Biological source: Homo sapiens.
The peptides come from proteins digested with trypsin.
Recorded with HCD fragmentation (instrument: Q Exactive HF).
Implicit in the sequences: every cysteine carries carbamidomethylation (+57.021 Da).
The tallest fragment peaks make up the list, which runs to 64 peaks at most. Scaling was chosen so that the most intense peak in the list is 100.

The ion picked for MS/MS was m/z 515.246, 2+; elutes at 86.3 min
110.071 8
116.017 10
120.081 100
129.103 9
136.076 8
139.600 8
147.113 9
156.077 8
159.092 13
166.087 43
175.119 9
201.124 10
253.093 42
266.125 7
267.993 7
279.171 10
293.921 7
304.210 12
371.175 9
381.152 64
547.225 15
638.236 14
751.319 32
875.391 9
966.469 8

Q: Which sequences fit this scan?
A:
1. DHQPCIIF - confident, 99%

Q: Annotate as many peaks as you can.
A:
y1: 166.087
y2: 279.171
b2: 253.093
b3: 381.152
b5: 638.236
b6: 751.319
internal-HQ: 266.125
internal-PCI: 371.175
imm H: 110.071
imm F: 120.081

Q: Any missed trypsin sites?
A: Zero.

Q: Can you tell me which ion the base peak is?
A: m/z 120.081 is identified as imm F, representing the immonium ion of phenylalanine.